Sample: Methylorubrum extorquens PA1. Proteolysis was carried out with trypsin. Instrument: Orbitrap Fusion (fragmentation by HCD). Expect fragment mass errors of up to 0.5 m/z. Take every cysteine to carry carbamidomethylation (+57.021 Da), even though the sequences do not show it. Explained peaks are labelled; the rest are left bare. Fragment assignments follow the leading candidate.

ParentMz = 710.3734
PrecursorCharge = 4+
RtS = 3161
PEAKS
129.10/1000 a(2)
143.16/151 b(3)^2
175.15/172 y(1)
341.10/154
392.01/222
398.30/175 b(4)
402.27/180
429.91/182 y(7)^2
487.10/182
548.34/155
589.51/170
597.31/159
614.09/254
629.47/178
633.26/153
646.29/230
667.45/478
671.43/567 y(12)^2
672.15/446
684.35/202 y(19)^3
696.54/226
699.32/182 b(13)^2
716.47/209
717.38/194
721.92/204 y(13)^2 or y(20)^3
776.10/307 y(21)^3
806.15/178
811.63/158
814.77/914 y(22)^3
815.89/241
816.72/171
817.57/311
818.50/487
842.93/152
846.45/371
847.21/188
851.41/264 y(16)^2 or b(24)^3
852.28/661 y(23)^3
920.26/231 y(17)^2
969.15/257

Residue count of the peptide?
Peptide length = 26 residues.

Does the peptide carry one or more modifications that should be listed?
No modifications to list.

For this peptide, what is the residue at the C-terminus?
R = arginine.

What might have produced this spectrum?
GVKIDYINPHATSTPVGDDKEIEAIR, high

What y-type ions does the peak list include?
y1, y7, y12, y17, y19, y21, y22 and y23.

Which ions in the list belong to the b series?
b3, b4 and b13.